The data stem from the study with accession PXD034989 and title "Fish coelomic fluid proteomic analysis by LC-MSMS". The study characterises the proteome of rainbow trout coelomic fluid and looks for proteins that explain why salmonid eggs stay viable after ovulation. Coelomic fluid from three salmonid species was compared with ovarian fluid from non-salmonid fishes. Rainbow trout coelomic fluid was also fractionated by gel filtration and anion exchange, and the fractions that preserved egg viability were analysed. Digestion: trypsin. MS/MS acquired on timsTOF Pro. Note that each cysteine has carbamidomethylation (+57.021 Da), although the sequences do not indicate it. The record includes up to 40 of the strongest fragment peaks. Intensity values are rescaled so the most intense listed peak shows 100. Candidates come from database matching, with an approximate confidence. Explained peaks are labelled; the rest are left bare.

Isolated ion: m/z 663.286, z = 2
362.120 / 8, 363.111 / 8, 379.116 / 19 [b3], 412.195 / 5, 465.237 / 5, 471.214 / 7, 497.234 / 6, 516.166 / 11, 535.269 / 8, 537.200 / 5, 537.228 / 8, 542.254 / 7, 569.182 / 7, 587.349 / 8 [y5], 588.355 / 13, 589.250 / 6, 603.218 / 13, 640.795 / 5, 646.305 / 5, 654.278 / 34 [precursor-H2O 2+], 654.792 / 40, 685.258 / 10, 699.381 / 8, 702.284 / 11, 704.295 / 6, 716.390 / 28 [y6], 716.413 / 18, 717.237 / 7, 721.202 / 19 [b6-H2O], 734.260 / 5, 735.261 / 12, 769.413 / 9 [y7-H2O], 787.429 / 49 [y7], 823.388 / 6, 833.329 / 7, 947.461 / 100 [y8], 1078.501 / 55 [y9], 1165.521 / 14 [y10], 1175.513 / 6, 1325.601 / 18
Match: CSMCAENQVVK
Posterior probability: 99%
Modifications: only the fixed ones
Explained intensity: 55%
Neutral mass: 1324.557 Da